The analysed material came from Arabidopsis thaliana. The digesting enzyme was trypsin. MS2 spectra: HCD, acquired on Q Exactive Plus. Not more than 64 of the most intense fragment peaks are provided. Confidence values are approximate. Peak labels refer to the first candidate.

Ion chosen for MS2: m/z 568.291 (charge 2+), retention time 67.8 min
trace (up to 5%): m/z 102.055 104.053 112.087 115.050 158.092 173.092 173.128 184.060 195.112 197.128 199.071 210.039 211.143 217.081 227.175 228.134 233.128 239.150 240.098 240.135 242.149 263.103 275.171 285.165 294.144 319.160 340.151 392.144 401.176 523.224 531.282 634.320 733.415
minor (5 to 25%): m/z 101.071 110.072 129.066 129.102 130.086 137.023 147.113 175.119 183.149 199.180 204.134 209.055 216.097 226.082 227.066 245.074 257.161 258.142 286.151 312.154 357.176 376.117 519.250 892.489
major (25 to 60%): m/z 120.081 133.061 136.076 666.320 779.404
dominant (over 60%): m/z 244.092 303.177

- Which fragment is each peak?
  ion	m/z
b2	244.092
y2	303.177
immonium F	120.081
y6	779.404
y5	666.320
b2-NH3	227.066
y1	175.119
y7	892.489
b3	357.176
b2-H2O	226.082
immonium Q	101.071
y4	519.250
y2-NH3	286.151
a2	216.097
internal IL-CO	199.180
y1-NH3	158.092
internal TD-H2O	199.071
internal TD	217.081
internal QI	242.149
immonium R-NH3	112.087
y3-NH3	401.176
internal IL	227.175
y2-H2O	285.165
b3-NH3	340.151

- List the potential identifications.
  DQILFTDQR
Probability correct: 0.99

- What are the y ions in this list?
  y1, y2, y4, y5, y6 and y7.